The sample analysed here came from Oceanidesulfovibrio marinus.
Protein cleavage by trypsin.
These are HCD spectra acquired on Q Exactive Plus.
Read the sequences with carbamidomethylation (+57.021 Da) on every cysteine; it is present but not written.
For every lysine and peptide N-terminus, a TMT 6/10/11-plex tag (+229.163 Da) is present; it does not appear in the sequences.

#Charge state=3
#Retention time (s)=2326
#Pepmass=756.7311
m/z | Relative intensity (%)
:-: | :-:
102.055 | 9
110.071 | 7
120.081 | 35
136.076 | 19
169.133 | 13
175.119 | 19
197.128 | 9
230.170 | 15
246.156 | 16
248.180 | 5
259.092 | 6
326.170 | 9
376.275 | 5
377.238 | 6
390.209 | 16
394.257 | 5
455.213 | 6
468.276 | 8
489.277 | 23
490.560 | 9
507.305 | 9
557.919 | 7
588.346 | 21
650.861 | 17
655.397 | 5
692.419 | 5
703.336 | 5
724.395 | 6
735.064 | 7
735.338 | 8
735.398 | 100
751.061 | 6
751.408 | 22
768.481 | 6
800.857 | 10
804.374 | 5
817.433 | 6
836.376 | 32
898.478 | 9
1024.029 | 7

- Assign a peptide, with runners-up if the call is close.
  AEKPEATDFWLM(ox)EAR
Reliability: firm

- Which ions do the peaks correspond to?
  175.119: y1 | 246.156: y2 | 394.257: b3(2+) | 507.305: b5(2+) | 650.861: b8(2+) | 724.395: b9(2+) | 817.433: b10(2+) | 804.374: y6-17 | 735.398: precursor-64(3+) | 655.397: int KPEA | 102.055: E immonium | 120.081: F immonium | 230.170: tag ion

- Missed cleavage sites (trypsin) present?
  Missed sites: 0.

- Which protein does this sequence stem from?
  Tetratricopeptide repeat protein (E8L03_04855, A0ABX6NCG9), residues 380 to 394; the same sequence is also encoded elsewhere (other genes: 1).

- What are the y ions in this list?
  y1 and y2.